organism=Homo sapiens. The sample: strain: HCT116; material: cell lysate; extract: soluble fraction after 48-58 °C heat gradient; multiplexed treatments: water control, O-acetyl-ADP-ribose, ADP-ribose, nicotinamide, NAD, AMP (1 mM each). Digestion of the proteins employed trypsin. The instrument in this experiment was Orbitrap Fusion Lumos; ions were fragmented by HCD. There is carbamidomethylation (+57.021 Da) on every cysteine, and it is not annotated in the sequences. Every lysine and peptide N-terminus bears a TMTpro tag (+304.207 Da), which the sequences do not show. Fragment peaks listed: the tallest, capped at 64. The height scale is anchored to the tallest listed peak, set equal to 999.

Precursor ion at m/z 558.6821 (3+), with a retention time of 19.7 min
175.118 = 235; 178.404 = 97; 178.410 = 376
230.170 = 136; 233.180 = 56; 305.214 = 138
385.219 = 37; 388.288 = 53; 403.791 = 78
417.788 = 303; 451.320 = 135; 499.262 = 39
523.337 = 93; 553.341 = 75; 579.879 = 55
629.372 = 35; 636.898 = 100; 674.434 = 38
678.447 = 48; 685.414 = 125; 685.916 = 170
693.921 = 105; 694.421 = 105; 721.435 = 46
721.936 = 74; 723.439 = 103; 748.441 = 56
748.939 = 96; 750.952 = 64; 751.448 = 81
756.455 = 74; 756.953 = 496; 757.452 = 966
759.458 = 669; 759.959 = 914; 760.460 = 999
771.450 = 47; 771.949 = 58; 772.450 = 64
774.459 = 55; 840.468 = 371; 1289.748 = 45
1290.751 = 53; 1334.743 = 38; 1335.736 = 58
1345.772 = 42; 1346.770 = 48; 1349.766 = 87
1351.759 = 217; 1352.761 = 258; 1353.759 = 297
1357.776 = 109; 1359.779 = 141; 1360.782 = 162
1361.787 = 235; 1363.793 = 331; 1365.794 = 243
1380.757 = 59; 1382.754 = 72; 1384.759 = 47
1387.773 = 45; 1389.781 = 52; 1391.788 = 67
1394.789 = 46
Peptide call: PKPNLNNLR (0.85)
Modified residues: only the fixed ones
Molecular formula: C62[13C]14H130N18[15N]4O19
Share of listed intensity explained: 18%
Cleavages seen: 6 of 8
Species: Homo sapiens
Order not fixed by the main ion series: P1-K2, P3-N4
Identified fragments: {"y1": 175.118, "y5": 629.372, "y7": 840.468, "b2^2": 417.788, "b4^2": 523.337, "b5^2": 579.879, "b6^2": 636.898, "b7^2": 693.921, "y3-17": 385.219, "y4-17": 499.262, "b7-17^2": 685.414, "intact tag": 305.214, "b7-17^2 isotope": 685.916, "b7^2 isotope": 694.421}